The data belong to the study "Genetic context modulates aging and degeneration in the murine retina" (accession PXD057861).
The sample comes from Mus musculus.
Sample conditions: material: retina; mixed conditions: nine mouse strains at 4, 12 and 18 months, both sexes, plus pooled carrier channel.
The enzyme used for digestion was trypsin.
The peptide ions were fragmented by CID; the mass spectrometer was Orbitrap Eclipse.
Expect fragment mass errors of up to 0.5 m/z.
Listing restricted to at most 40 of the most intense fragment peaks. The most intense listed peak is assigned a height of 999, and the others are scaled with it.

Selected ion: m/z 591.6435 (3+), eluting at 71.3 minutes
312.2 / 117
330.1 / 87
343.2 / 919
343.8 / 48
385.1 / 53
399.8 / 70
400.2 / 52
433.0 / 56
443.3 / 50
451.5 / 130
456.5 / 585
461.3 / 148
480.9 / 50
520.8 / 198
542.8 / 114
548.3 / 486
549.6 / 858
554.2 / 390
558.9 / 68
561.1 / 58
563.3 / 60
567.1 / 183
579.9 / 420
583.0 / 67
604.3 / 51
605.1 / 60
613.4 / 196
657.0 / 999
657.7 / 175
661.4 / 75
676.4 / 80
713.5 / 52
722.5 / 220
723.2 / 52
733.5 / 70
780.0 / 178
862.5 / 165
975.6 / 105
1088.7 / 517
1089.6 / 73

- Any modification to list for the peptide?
  The answer is yes: acetylation on the N-terminus and a TMTpro tag on K13.

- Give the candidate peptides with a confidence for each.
  (ac)-ATDMSQGELIHPK(tmtpro)
Certainty: very strong

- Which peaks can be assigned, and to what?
  451.5: y1; 343.2: y3²⁺; 456.5: y5²⁺; 549.6: y7²⁺; 657.0: y9²⁺; 722.5: y10²⁺; 780.0: y11²⁺; 554.2: y12³⁺; 461.3: b4; 548.3: b5; 676.4: b6; 733.5: b7; 862.5: b8; 975.6: b9; 1088.7: b10; 312.2: b3-H2O; 443.3: b4-H2O; 613.4: b11²⁺ or y8²⁺; 1089.6: b10 iso1

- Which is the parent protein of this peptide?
  Heterochromatin protein 1-binding protein 3 (Hp1bp3, Q3TEA8), residues 2 to 14.